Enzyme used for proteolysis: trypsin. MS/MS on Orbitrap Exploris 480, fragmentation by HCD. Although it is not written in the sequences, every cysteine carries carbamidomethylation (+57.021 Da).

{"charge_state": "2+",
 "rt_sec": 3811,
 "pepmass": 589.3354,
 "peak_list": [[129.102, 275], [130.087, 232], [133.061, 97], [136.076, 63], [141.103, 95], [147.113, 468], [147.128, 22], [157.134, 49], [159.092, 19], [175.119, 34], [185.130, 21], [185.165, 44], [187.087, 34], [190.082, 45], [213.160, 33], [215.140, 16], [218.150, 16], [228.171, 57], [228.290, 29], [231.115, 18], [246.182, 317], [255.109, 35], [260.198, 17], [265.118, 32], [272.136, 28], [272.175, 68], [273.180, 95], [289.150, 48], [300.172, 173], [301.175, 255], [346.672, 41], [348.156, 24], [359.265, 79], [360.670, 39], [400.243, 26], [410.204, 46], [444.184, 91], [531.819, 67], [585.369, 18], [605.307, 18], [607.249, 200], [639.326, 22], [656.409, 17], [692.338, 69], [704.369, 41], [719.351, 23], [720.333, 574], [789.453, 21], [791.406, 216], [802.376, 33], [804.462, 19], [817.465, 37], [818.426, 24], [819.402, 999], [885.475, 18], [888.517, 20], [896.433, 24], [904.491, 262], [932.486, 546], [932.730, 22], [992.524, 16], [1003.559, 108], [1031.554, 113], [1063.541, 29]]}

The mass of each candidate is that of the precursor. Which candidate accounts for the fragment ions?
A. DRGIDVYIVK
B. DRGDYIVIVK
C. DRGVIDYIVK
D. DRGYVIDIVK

DRGDYIVIVK, choice B.

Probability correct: 0.99
Peak annotations: b7 819.402 | b6 720.333 | b8 932.486 | y1 147.113 | y2 246.182 | y1-H2O 129.102 | a8 904.491 | y1-NH3 130.087 | a7 791.406 | b5 607.249 | b9 1031.554 | a9 1003.559 | b4 444.184 | y3 359.265 | a6 692.338 | y9++ 531.819 | imm Y 136.076 | y2-H2O 228.171 | b7++ 410.204 | internal IV-CO 185.165 | b6++ 360.670 | b2-NH3 255.109 | b7-NH3 802.376 | internal IV 213.160 | b2 272.136 | y8-H2O 888.517